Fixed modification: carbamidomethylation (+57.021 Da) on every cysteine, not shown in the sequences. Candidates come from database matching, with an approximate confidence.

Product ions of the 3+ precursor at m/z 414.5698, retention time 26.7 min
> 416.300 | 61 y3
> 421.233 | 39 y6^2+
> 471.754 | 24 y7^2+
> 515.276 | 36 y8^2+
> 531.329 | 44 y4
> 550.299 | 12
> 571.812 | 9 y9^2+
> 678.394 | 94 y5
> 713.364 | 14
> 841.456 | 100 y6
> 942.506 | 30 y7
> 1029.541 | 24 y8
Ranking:
1. VLSTYFDIRK 99%
Modifications: none | Calculated mass: 1240.6816 Da | Mass error: +4.8 ppm | Bonds covered: 7 of 9 | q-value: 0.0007 | Precursor neutral mass: 1240.688 Da

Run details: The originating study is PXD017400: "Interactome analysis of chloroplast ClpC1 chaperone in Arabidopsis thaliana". The analysed material came from Arabidopsis thaliana. Sample details: material: rosette leaf, StrepTactin affinity eluate. The sample was digested using trypsin. Run on Q Exactive.